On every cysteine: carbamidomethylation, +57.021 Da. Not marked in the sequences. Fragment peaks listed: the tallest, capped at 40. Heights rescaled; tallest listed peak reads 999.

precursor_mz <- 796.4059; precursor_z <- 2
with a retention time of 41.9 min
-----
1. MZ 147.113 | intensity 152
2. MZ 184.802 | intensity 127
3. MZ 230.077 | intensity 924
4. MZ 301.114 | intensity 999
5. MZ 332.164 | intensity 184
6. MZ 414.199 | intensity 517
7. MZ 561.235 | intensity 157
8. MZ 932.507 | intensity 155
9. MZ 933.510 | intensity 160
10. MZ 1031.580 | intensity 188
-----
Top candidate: [+43.0058]-DAALM[+15.9949]VTNDGATILK (low, 40%)
Peak labels:
-----
1. MZ 147.113 | intensity 152 | annotation y1
2. MZ 184.802 | intensity 127 | annotation unknown
3. MZ 230.077 | intensity 924 | annotation b2
4. MZ 301.114 | intensity 999 | annotation b3
5. MZ 332.164 | intensity 184 | annotation internal ALM[+15.9949]
6. MZ 414.199 | intensity 517 | annotation b4
7. MZ 561.235 | intensity 157 | annotation b5
8. MZ 932.507 | intensity 155 | annotation y9
9. MZ 933.510 | intensity 160 | annotation y9+i
10. MZ 1031.580 | intensity 188 | annotation y10
-----

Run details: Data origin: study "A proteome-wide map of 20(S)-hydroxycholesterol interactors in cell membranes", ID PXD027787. The material is from Mus musculus. Sample details: strain: NIH3T3; material: cell lysate; extract: biotinylated 20(S)-hydroxycholesterol probe pulldown. Proteolytic enzyme: trypsin. Acquired with HCD fragmentation.